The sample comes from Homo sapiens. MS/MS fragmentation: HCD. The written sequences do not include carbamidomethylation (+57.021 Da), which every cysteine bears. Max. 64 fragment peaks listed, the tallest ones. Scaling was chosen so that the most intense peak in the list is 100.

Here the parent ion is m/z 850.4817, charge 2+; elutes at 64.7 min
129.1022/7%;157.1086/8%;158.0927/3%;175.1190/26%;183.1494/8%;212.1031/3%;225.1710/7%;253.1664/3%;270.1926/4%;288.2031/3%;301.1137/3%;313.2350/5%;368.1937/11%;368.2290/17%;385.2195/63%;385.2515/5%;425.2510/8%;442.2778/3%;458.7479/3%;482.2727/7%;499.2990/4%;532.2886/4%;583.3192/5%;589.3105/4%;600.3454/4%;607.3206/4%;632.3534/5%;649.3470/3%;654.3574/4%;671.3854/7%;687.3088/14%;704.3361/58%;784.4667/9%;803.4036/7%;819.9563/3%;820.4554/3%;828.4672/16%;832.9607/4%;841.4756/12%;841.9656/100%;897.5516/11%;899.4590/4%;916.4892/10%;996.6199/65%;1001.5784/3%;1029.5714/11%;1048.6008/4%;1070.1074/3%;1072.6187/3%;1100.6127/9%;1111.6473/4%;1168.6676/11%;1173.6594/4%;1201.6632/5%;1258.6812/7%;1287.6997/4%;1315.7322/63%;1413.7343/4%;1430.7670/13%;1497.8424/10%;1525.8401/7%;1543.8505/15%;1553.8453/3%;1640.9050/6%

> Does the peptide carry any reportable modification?
Nope.

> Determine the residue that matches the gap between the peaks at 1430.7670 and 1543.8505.
Observed difference: 113.0835. Matching residue: leucine or isoleucine (L/I). Residue mass: 113.0841.

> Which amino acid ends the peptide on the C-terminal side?
Arginine, R.

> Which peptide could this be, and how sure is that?
RLDFGDVLLATGGPLR
Probability: 99%

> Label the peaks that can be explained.
* 157.11 = y1-H2O
* 158.09 = y1-NH3
* 175.12 = y1
* 212.10 = internal GGP
* 253.17 = b2-NH3
* 270.19 = b2
* 288.20 = y2
* 368.19 = b3-NH3
* 368.23 = y3-NH3
* 385.22 = b3
* 385.25 = y3
* 425.25 = y4-NH3
* 442.28 = y4
* 458.75 = b8^2+
* 482.27 = y5-NH3
* 499.30 = y5
* 532.29 = b4
* 583.32 = y6-NH3
* 589.31 = b5
* 600.35 = y6
* 649.35 = b13-H2O^2+
* 654.36 = y7-NH3
* 671.39 = y7
* 687.31 = b6-NH3
* 704.34 = b6
* 784.47 = y8
* 803.40 = b7
* 841.48 = precursor-H2O^2+
* 841.97 = precursor-NH3^2+
* 897.55 = y9
* 899.46 = b8-NH3
* 916.49 = b8
* 996.62 = y10
* 1001.58 = a9
* 1029.57 = b9
* 1072.62 = a10
* 1100.61 = b10
* 1111.65 = y11
* 1168.67 = y12
* 1173.66 = a11
* 1201.66 = b11
* 1258.68 = b12
* 1315.73 = y13
* 1413.73 = y14-NH3
* 1430.77 = y14
* 1497.84 = a15
* 1525.84 = b15
* 1543.85 = y15

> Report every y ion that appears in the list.
y1, y2, y3, y4, y5, y6, y7, y8, y9, y10, y11, y12, y13, y14 and y15.